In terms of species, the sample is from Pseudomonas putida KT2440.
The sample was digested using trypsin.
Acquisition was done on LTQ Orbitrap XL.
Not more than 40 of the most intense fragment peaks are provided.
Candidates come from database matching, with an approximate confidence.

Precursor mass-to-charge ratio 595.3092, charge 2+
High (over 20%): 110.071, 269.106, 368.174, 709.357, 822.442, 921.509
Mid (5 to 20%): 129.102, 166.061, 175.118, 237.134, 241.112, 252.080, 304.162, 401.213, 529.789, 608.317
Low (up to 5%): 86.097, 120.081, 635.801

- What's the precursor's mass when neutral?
  1188.604 Da. Working: subtract the proton mass 1.00728 from the m/z, then multiply by 2.

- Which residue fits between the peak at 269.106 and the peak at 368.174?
  The residue matching the gap of 99.068 is valine (V), residue mass 99.068.

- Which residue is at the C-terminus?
  Arginine (R).

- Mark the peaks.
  [(175.118, "y1"), (608.317, "y5"), (709.357, "y6"), (822.442, "y7"), (921.509, "y8"), (529.789, "y9^2+"), (269.106, "b2"), (368.174, "b3"), (241.112, "a2"), (237.134, "int(HV)"), (86.097, "Imm-L/I"), (110.071, "Imm-H"), (120.081, "Imm-F")]

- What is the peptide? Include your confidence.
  {"MHVLTFSQAR": "99%"}

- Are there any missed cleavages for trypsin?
  No missed cleavages.